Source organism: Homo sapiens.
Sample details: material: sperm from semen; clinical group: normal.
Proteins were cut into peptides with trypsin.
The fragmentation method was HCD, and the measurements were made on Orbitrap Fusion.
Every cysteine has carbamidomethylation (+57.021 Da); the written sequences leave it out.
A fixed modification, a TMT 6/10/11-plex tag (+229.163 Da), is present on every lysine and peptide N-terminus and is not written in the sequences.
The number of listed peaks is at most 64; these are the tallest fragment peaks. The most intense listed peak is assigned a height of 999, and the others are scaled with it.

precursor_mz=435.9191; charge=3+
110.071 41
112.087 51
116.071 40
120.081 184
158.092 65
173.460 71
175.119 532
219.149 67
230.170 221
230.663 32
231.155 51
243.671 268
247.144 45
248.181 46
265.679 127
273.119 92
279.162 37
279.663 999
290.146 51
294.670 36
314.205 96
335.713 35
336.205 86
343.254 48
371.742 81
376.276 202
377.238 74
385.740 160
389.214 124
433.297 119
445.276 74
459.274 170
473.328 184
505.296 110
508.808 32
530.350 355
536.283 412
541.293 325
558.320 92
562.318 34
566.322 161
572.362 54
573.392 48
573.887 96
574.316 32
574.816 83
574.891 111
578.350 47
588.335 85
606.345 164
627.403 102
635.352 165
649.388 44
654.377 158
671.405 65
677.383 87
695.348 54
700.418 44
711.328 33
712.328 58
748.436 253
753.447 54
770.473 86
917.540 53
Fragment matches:
| m/z | ion |
|---|---|
| 175.119 | y1 +R |
| 290.146 | y2 +D |
| 389.214 | y3 +V |
| 536.283 | y4 +F |
| 635.352 | y5 +V |
| 748.436 | y6 +I |
| 558.320 | b3 +RGD |
| 279.663 | b3^2+ |
| 671.405 | b4 +I |
| 336.205 | b4^2+ |
| 770.473 | b5 +V |
| 385.740 | b5^2+ |
| 917.540 | b6 +F |
| 459.274 | b6^2+ |
| 508.808 | b7^2+ +V |
| 566.322 | b8^2+ +D |
| 158.092 | y1-17 |
| 273.119 | y2-17 |
| 541.293 | b3-17 |
| 654.377 | b4-17 |
| 753.447 | b5-17 |
| 219.149 | int. VF-28 |
| 247.144 | int. VF |
| 112.087 | R-17 immonium |
| 120.081 | F immonium |
| 230.170 | whole tag |
Likeliest peptide: RGDIVFVDR
P(correct): 0.99
Molecular formula: C55[13C]4H97N16[15N]O16; Precursor mass error: -3.7 ppm; Matched intensity: 59%; Bonds covered: 6 of 8; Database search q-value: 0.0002; Protein: Serine palmitoyltransferase 1 (SPTLC1, O15269); Position in protein: 181-189; Taxon: Homo sapiens; Precursor neutral mass: 1304.735 Da; Residues whose order the peaks leave open: R1-D3